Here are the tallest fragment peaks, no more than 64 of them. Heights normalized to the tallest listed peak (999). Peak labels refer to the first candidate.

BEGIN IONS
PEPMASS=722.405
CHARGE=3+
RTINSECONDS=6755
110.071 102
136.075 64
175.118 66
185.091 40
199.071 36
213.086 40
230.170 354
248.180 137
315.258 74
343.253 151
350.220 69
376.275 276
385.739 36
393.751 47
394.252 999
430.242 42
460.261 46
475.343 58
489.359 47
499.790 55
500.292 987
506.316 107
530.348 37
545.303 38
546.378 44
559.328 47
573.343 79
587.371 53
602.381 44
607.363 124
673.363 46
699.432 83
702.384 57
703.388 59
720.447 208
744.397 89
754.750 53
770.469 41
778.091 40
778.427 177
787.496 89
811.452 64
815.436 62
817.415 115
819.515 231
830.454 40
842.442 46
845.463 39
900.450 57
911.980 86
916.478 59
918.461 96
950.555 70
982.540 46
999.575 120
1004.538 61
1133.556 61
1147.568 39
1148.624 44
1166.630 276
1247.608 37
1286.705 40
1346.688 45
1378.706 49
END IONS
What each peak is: y1 +K[+229.1629] at 376.275, y5 at 787.496, y5++ at 394.252, y7 +PD at 999.575, y7++ at 500.292, y10 +MTD at 1346.688, y13++ +TLV at 830.454, y14++ +Y at 911.980, b1 +[+229.1629]-L at 343.253, b2 +Y at 506.316, b3 +T at 607.363, b4 +L at 720.447, b5 +V at 819.515, b6 +M at 950.555, b8 +TD at 1166.630, b10 +PD at 1378.706, y3-NH3 at 602.381, y4-NH3 at 699.432, y4-NH3++ at 350.220, y5-NH3 at 770.469, y5-NH3++ at 385.739, y7-NH3 at 982.540, b8-H2O at 1148.624, a1 at 315.258, PS internal at 185.091, DP internal at 213.086, immonium Y at 136.075, tag ion at 230.170
Assignment: [+229.1629]-LYTLVMTDPDAPSRK[+229.1629] 0.99
PTMs: a TMT 6/10/11-plex tag on the N-terminus and a TMT 6/10/11-plex tag on K15
Calculated monoisotopic mass: 2164.1968 Da
Taxon: Felis catus
Observed mass: 2164.193 Da

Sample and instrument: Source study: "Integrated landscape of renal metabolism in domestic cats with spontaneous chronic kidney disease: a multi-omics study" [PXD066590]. The sample under study is from Felis catus. Sample details: material: kidney cortex. Proteolysis: trypsin. Acquisition instrument: Orbitrap Fusion Lumos.